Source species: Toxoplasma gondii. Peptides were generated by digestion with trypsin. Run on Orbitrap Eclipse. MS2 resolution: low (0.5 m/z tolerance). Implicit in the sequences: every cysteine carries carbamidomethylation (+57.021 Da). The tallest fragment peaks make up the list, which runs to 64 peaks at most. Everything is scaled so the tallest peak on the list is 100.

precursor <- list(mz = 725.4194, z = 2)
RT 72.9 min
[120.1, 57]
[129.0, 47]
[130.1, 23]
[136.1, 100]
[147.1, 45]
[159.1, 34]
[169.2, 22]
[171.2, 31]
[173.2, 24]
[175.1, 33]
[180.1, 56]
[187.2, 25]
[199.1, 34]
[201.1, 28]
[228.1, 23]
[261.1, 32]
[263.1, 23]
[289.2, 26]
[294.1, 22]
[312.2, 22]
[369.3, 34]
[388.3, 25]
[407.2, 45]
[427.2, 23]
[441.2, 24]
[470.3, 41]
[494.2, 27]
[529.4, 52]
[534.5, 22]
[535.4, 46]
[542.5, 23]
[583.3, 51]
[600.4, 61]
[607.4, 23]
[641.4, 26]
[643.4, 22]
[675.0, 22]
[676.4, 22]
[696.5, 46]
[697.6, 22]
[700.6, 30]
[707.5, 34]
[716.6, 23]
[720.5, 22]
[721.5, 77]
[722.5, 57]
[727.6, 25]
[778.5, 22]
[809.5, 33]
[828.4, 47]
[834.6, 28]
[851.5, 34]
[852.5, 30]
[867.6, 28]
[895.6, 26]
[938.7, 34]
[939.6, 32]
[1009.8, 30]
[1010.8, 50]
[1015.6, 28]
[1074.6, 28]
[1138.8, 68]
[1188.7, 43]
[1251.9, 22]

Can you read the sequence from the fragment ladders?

The precursor, m/z 725.4194 with charge state 2+, has neutral mass 1448.824 Da.

The y-ion series, read from the C-terminus, with a start of 19.018 (water plus a proton):
y1 175.1: +156.1 = R
y3 369.3: +194.2 = tentatively G + H, or P + P, order unknown
y4 470.3: +101.0 = T
y5 583.3: +113.0 = L/I
y6 696.5: +113.2 = L/I
y7 809.5: +113.0 = L/I
y8 938.7: +129.2 = E
y9 1009.8: +71.1 = A
y10 1138.8: +129.0 = E
y11 1251.9: +113.1 = L/I
Subtract the last y ion from the whole peptide (MH+): 197.9 = tentatively P + T, or V + V, order unknown

We read the b series from the N-terminus, starting from a proton (1.007):
b2 199.1: +198.1 = tentatively P + T, or V + V, order unknown
b3 312.2: +113.1 = L/I
b4 441.2: +129.0 = E
b6 641.4: +200.2 = tentatively A + E, or L/I + S, or T + V, order unknown
b8 867.6: +226.2 = tentatively E + P, or L/I + L/I, order unknown

What the steps support is <198.1>LEAELLLT<194.2>R; they leave the rest open. I and L are not distinguished.

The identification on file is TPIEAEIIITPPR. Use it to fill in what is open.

Gap 198.1 -> TP (198.100)
Gap 194.2 -> PP (194.106)
Peptide mass: 1448.824 Da (calculated).

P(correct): 99%
Fragment ions: y10 = 1138.8, y5 = 583.3, y6 = 696.5, y4 = 470.3, y3 = 369.3, b2 = 199.1, y8 = 938.7, y1 = 175.1, y7 = 809.5, a2 = 171.2, y9 = 1009.8, b8 = 867.6, b5-H2O = 494.2, b6 = 641.4, b4 = 441.2, precursor-H2O 2+ = 716.6, y6 isotope = 697.6, b3 = 312.2, y11 = 1251.9, y12 2+ = 675.0, b3-H2O = 294.1